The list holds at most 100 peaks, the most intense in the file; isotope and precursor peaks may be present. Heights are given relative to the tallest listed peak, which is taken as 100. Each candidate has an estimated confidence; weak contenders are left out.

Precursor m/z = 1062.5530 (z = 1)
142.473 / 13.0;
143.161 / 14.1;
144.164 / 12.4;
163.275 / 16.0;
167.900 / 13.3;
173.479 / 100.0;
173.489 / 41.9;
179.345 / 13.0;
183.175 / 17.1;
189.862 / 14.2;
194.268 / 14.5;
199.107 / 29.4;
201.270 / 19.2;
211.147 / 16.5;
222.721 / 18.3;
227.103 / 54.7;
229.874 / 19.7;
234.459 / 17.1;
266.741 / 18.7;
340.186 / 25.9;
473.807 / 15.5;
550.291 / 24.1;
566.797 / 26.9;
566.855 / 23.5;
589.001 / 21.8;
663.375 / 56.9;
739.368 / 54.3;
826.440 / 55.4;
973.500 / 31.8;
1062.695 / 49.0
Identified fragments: y_6 = 739.37, b_5 = 550.29, b_6 = 663.38, b_7 = 826.44, b_8 = 973.50, int PEI = 340.19
Candidate: (pyro)-QLVPEIYFA
Confidence in the match: 0.99
Formula: C53H75N9O14
Calculated monoisotopic mass: 1061.5433 Da
Intensity explained: 29%
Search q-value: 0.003
From protein: E3 ubiquitin-protein ligase UBR1 (UBR1, Q8IWV7)
Protein positions: 45-53
Organism: Homo sapiens
Neutral mass: 1061.546 Da
Residues whose order the peaks leave open: Q1-V3, P4-E5

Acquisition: The sample was sourced from Homo sapiens. Experimental condition: run type: fraction series; strain: SK-N-MC expressing HLA-A*02:01; material: cells; health: Ewing sarcoma; treatment: untreated; extract: HLA class I peptides (bb7.2 immunoprecipitation); fraction: 3. The analysis was done without digesting the sample with a protease. Recorded on Orbitrap Fusion.